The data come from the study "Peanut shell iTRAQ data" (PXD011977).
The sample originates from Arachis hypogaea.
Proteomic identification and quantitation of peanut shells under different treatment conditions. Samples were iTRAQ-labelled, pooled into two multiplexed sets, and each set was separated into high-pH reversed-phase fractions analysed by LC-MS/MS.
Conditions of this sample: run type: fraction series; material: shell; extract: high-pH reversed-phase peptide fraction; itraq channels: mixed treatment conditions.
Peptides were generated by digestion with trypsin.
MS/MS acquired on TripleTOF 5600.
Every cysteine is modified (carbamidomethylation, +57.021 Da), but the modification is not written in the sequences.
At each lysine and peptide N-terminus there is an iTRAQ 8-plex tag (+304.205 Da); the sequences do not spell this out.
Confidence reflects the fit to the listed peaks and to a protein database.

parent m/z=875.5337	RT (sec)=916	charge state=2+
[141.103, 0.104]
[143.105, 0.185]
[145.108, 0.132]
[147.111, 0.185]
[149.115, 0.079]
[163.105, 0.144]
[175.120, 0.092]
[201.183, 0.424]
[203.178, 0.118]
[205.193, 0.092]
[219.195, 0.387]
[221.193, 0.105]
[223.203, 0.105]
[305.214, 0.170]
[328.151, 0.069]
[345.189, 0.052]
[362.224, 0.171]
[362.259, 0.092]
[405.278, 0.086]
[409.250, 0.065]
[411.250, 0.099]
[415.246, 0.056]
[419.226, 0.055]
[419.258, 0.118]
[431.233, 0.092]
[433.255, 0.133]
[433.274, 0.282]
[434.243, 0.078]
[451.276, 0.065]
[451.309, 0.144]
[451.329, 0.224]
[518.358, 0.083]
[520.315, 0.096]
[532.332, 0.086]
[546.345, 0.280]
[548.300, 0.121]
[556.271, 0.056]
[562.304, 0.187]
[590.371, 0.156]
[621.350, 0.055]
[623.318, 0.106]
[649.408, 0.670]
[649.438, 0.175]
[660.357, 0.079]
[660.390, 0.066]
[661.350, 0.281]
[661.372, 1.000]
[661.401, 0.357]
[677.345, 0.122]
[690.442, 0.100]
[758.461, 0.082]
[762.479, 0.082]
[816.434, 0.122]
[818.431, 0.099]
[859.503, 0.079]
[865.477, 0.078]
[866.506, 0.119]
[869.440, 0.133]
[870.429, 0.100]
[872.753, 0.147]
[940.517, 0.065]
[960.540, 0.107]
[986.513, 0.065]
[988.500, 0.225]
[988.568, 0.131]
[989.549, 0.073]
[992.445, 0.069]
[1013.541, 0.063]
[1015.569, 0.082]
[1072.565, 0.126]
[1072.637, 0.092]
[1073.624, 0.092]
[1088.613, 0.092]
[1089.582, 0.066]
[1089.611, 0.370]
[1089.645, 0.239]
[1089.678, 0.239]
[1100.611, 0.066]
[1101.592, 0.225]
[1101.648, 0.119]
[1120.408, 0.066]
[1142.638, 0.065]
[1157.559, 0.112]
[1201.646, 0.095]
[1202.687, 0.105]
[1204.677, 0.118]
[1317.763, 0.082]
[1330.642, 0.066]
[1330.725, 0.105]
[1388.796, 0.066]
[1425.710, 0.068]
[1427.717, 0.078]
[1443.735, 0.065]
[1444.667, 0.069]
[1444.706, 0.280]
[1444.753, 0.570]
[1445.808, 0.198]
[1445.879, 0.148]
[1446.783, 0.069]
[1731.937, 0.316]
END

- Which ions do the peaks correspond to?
  y(3) +PTK 649.41 | y(7) 1089.65 | y(8) +D 1204.68 | y(9) +I 1317.76 | y(10) +A 1388.80 | b(2) +GA 433.27 | b(3) +I 546.35 | b(4) +D 661.37 | b(8) 1101.59 | y(7)-NH3 1072.64 | a(2) 405.28 | a(3) 518.36 | p-H2O²⁺ 866.51 | internal-PTE 328.15 | cleaved tag 305.21

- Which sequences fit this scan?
  GAIDPTEIPTK [fairly confident]

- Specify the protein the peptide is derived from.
  Uncharacterized protein (Ahy_A07g034437, A0A445CBU8), residues 39 to 49 (not unique: other genes encoding it, 1).

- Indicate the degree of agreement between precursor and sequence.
  Calculation gives m/z 875.5140, hence an error of +22.5 ppm.

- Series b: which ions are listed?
  b2, b3, b4 and b8.